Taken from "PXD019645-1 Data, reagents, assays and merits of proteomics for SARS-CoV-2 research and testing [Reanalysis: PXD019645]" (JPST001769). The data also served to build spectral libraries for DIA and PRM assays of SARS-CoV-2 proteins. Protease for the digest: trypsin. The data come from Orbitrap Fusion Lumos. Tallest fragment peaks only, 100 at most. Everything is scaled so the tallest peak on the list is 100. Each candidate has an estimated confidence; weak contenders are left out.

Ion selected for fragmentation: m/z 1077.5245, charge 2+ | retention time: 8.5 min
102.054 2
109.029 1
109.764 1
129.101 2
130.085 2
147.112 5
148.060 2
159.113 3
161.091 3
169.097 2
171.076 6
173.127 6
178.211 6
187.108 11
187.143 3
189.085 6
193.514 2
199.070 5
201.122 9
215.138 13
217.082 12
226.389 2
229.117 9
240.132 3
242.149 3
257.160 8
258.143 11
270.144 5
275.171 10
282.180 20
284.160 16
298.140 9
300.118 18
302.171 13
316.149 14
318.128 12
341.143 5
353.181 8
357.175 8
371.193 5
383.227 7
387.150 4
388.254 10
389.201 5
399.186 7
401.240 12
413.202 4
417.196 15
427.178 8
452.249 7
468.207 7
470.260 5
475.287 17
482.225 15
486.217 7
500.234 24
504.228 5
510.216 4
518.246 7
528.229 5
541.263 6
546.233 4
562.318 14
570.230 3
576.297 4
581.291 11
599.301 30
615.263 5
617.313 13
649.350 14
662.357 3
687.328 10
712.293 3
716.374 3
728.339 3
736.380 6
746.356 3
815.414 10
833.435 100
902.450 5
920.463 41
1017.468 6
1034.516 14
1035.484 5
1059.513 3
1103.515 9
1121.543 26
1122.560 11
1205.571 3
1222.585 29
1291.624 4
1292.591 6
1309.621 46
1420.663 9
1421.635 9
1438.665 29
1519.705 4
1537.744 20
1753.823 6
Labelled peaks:
mz,ion
147.112,y1
275.171,y2
388.254,y3
475.287,y4
562.318,y5
649.350,y6
736.380,y7
833.435,y8
920.463,y9
1034.516,y10
1121.543,y11
1222.585,y12
1309.621,y13
1438.665,y14
1537.744,y15
1753.823,y17
187.108,b2
401.240,b4
617.313,b6
716.374,b7
129.101,y1-H2O
130.085,y1-NH3
257.160,y2-H2O
258.143,y2-NH3
815.414,y8-H2O
902.450,y9-H2O
1017.468,y10-NH3
1103.515,y11-H2O
1205.571,y12-NH3
1291.624,y13-H2O
1292.591,y13-NH3
1420.663,y14-H2O
1421.635,y14-NH3
1519.705,y15-H2O
169.097,b2-H2O
282.180,b3-H2O
383.227,b4-H2O
470.260,b5-H2O
599.301,b6-H2O
159.113,a2
161.091,internal-TS-CO
171.076,internal-TS-H2O
173.127,internal-SI-CO
187.143,internal-IT-CO
189.085,internal-TS
199.070,internal-SE-H2O
201.122,internal-SI
215.138,internal-IT
217.082,internal-SE
229.117,internal-EV
242.149,internal-LQ
284.160,internal-SIT-H2O
298.140,internal-SEV-H2O
300.118,internal-TSE-H2O
302.171,internal-SIT
316.149,internal-SEV
318.128,internal-TSE
389.201,internal-SITS
417.196,internal-TSEV
102.054,immonium E
What it could be:
#1 VSITSEVESTSNSPSSSSLQK - firm, 99%
Modifications: none
Formula: C87H148N24O39
Monoisotopic mass: 2153.0336 Da
Intensity explained: 77%
Backbone bonds with an ion: 17 of 20
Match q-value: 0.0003
Measured neutral mass: 2153.034 Da